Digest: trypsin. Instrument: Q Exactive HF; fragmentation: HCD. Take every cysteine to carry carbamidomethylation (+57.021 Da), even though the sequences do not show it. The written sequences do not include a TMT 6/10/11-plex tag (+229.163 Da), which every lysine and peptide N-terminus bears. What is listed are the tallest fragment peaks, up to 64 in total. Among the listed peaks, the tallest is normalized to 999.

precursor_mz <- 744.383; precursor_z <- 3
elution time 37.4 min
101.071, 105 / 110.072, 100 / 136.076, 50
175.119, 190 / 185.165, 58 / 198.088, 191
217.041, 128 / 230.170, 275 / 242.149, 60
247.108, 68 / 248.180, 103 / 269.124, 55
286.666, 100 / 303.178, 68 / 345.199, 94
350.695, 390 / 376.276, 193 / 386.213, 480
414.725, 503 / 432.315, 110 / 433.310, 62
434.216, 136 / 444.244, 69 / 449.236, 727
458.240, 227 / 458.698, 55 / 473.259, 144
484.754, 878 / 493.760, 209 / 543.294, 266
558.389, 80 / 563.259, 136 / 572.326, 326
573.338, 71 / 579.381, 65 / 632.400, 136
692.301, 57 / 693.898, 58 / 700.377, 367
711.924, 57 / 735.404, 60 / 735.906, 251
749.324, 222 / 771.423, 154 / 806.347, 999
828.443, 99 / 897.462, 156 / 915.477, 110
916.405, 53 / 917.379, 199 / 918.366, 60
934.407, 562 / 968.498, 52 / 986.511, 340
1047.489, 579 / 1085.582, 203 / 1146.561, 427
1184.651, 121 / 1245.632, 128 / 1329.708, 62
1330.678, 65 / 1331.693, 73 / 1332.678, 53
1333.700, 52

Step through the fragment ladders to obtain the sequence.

The precursor ion at m/z 744.383 carries charge 3+, so its neutral mass is 2230.127 Da.

The y series is read from the C-terminus and starts from water plus a proton (19.018):
y1 175.119: +156.101 = R
y2 303.178: +128.059 = Q
y3 434.216: +131.038 = M
y4 563.259: +129.043 = E
y5 692.301: +129.042 = E
y6 749.324: +57.023 = G
y7 806.347: +57.023 = G
y8 934.407: +128.060 = Q
y9 1047.489: +113.082 = L/I
y10 1146.561: +99.072 = V
y11 1245.632: +99.071 = V
End of the y ladder to MH+: 985.50 = residues left unassigned

Start at 1.007 (a proton) and follow the b series from the N-terminus:
b1 345.199: +344.192 = a mass that would fit D, after taking off the terminal +229.16
b 473.259: +128.060 = a gap that may be Q, or A + G (this step gives no order)
b 572.326: +99.067 = V
b 700.377: +128.051 = Q
b 771.423: +71.046 = A
b 828.443: +57.020 = G
b 915.477: +87.034 = S
b 986.511: +71.034 = A
b 1085.582: +99.071 = V
b 1184.651: +99.069 = V

Reading, N- to C-terminus: <gap 344.192><gap 128.060>VQAGSAVVLQGGEEMQR (unresolved stretches are given as masses). L is written for L/I.

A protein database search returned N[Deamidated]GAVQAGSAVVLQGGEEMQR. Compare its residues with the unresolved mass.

[TMT6plex]-N[Deamidated] weighs 344.190, for the gap of 344.192.
GA weighs 128.059, for the gap of 128.060.
Calculated mass 2230.121 Da; observed 2230.127 Da.

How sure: 99%
Fragment annotation:
101.071 Q immonium
175.119 y1
230.170 whole tag
242.149 internal LQ
303.178 y2
345.199 b1
434.216 y3
458.698 y8-H2O++
473.259 b3
563.259 y4
572.326 b4
692.301 y5
700.377 b5
749.324 y6
771.423 b6
806.347 y7
828.443 b7
897.462 b8-H2O
915.477 b8
916.405 y8-H2O
917.379 y8-NH3
934.407 y8
968.498 b9-H2O
986.511 b9
1047.489 y9
1085.582 b10
1146.561 y10
1184.651 b11
1245.632 y11